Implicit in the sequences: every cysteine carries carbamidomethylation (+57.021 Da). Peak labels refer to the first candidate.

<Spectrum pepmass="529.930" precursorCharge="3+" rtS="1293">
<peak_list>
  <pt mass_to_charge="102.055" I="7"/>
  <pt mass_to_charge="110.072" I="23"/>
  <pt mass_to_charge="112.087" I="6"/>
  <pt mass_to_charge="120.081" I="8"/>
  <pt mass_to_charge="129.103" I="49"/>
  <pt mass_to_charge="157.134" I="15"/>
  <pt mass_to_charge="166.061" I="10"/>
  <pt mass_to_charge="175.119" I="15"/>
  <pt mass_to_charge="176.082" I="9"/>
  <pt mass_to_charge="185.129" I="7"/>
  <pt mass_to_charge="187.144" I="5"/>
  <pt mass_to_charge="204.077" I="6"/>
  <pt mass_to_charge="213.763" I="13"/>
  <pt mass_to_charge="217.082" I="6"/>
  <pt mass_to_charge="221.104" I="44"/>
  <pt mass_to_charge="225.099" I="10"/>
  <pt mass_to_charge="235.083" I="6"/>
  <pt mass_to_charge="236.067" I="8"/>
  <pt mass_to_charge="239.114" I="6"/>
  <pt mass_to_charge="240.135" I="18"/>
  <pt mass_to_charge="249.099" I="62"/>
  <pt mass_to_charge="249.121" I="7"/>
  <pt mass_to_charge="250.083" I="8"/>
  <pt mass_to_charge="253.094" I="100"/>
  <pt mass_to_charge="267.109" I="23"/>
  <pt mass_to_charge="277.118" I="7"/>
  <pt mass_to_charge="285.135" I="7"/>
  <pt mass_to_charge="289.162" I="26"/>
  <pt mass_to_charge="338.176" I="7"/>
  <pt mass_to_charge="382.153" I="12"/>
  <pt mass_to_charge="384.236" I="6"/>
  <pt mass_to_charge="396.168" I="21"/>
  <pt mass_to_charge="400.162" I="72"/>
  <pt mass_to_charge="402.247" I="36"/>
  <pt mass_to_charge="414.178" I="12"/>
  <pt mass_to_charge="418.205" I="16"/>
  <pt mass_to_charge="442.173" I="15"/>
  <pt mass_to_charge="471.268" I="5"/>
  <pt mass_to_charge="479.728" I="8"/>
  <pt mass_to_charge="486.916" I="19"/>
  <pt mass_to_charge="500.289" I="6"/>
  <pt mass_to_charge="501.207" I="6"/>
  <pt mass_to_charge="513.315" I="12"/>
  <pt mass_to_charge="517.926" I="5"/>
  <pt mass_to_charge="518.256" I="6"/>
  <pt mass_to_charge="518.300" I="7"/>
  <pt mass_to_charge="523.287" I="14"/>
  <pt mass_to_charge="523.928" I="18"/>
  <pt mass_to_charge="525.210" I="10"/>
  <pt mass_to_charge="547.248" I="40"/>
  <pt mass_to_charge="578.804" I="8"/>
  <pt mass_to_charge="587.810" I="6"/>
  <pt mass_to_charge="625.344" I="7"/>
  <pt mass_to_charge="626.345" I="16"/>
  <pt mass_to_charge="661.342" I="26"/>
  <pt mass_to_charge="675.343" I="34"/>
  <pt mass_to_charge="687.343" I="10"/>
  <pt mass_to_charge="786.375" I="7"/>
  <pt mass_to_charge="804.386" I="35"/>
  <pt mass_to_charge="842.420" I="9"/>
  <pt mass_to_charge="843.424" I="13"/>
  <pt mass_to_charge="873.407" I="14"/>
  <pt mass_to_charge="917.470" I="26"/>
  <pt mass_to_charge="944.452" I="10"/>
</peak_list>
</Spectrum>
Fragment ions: 175.119 [y1 +R] | 289.162 [y2 +N] | 418.205 [y3 +E] | 547.248 [y4 +E] | 675.343 [y5 +K] | 338.176 [y5^2] | 804.386 [y6 +E] | 917.470 [y7 +L] | 523.287 [y8^2 +K] | 587.810 [y9^2 +E] | 661.342 [y10^2 +F] | 486.916 [y11^3 +H] | 267.109 [b2 +EH] | 414.178 [b3 +F] | 786.375 [y6-H2O] | 578.804 [y9-H2O^2] | 249.099 [b2-H2O] | 396.168 [b3-H2O] | 525.210 [b4-H2O] | 102.055 [a1] | 239.114 [a2] | 523.928 [precursor-H2O^3] | 277.118 [int. FE] | 285.135 [int. HF] | 518.300 [int. FEKL] | 110.072 [imm(H)] | 112.087 [imm(R-NH3)] | 120.081 [imm(F)]
What it could be:
1. EHFEKLEKEENR 99%
Monoisotopic mass: 1586.7689 Da | Explained intensity: 46% | Protein: cAMP-dependent protein kinase type I-beta regulatory subunit (PRKAR1B, P31321) | Protein's organism: Homo sapiens | Neutral mass: 1586.768 Da | Stretches of unproven order: none

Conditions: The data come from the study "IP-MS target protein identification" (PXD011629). Peptides were generated by digestion with trypsin. Fragmentation type: HCD.